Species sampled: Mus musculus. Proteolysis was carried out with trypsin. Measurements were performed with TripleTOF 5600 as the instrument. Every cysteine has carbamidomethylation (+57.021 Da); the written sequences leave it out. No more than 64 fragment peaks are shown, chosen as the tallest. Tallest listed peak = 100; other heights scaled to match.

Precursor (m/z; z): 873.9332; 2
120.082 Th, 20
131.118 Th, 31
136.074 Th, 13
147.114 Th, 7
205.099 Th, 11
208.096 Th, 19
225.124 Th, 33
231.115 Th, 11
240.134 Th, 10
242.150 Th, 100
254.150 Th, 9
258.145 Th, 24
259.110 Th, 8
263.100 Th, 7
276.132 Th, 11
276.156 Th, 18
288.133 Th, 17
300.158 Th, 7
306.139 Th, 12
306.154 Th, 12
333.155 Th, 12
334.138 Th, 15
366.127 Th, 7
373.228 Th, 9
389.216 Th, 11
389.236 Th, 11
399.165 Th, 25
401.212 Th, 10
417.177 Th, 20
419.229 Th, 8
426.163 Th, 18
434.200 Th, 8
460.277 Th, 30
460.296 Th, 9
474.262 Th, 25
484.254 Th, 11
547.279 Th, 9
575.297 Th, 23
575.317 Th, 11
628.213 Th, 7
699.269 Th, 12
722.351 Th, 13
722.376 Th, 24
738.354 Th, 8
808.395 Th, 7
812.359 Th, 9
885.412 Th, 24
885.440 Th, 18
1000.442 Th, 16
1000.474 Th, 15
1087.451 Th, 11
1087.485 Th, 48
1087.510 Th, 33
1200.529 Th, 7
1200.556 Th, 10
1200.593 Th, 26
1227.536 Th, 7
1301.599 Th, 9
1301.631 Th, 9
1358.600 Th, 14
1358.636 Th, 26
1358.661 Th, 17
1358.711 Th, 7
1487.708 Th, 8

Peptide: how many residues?
Its length is 15 residues.

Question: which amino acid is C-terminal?
Lysine, K.

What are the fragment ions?
y1 at 147.114 | y2 at 276.156 | y3 at 389.236 | y4 at 460.277 | y5 at 575.297 | y6 at 722.376 | y7 at 885.440 | y8 at 1000.474 | y9 at 1087.485 | y10 at 1200.593 | y11 at 1301.631 | b2 at 242.150 | b3 at 389.216 | b5 at 547.279 | b12 at 1358.636 | y2-H2O at 258.145 | y13-H2O at 1487.708 | y14-H2O++ at 808.395 | b2-NH3 at 225.124 | internal FG at 205.099 | internal DAL at 300.158 | internal QFG at 333.155 | internal FDA at 334.138 | internal FGTL at 419.229 | imm(F) at 120.082 | imm(Y) at 136.074

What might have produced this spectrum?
{"IQFGTLSDYFDALEK": "99%"}

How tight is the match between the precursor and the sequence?
The error is +0.4 ppm, given a calculated m/z of 873.9329.

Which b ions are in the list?
b2, b3, b5 and b12.